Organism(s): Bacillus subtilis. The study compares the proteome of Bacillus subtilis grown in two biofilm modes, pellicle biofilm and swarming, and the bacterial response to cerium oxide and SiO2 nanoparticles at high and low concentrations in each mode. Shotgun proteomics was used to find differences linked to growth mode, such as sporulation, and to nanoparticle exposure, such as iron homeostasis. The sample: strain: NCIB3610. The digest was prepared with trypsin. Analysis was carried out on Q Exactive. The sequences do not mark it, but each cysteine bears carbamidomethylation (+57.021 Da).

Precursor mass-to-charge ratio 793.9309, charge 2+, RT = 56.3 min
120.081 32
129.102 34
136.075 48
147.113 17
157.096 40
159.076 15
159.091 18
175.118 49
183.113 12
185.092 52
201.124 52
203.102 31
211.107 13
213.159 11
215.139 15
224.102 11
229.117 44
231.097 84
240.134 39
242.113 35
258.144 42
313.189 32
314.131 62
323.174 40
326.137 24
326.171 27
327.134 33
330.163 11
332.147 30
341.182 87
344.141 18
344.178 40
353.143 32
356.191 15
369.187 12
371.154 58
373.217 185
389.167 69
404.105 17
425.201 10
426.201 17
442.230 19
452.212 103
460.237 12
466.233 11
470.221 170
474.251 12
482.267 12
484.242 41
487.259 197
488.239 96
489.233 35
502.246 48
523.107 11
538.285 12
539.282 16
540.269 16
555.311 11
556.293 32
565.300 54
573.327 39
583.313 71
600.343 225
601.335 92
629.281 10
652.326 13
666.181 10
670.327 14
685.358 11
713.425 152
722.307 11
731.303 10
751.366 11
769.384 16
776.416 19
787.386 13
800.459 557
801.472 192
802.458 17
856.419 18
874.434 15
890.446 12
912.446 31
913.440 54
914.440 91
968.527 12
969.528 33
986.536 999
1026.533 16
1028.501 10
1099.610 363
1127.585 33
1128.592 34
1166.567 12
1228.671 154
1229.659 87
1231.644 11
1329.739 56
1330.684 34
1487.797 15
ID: VGTTEIWSIINPTR, 99%
Modifications: none; Calculated monoisotopic mass: 1585.8464 Da; Error: +0.5 ppm; Cleavages seen: 12 of 13; From protein: Laccase (cotA, P07788); Position in protein: 403-416; Neutral mass: 1585.847 Da; Residues whose order the peaks leave open: P12-T13
Explained peaks:
986.536 → y8+
800.459 → y7+
1099.610 → y9+
600.343 → y5+
487.259 → y4+
373.217 → y3+
470.221 → b5-H2O+
1228.671 → y10+
713.425 → y6+
488.239 → b5+
341.182 → b4-H2O+
231.097 → internal-TE
583.313 → b6-H2O+
389.167 → internal-GTTE
314.131 → internal-TTE-H2O
201.124 → internal-SI
185.092 → internal-TT-H2O
175.118 → y1+
258.144 → b3+
157.096 → b2+
344.178 → internal-TEI
240.134 → b3-H2O+
129.102 → a2+
203.102 → internal-TT
332.147 → internal-TTE
326.171 → internal-TEI-H2O
159.091 → imm(W)
856.419 → b8-H2O+
769.384 → b7-H2O+
356.191 → y3-NH3+
1487.797 → y13+
874.434 → b8+
159.076 → internal-GT
787.386 → b7+
460.237 → a5+
183.113 → internal-SI-H2O
968.527 → y8-H2O+